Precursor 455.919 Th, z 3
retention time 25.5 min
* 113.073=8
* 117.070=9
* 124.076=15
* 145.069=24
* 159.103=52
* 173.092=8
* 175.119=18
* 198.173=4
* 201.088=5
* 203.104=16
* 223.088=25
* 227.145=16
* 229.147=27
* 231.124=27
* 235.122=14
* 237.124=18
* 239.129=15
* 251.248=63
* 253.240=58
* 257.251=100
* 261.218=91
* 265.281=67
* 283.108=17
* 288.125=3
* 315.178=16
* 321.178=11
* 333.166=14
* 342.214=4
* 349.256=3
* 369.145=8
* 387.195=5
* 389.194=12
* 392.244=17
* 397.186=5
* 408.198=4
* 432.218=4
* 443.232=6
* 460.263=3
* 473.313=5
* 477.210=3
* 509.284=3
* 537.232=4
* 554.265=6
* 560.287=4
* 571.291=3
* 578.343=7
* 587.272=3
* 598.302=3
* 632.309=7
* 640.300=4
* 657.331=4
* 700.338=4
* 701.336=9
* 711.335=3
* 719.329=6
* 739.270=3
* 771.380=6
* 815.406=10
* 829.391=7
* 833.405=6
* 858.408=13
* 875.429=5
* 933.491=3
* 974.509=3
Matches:
#1 (+304.21)-SVSAEQERR (90%)
Monoisotopic mass: 1364.7333 Da
Matched intensity: 9%
Bonds covered: 5 of 8
Observed mass: 1364.735 Da
Peak identities: 175.119 y1, 460.263 y3, 875.429 y7, 974.509 y8, 392.244 b1, 578.343 b3, 443.232 y3-NH3, 571.291 y4-NH3, 700.338 y5-NH3, 771.380 y6-NH3, 858.408 y7-NH3, 473.313 b2-H2O

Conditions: This one is from Cricetulus griseus. Experimental condition: run type: fraction series; strain: CHO-K1 GS; material: cells; extract: tryptic peptides, high pH reversed-phase fraction; fraction: fraction 1. Digest: trypsin. Recorded on timsTOF Pro.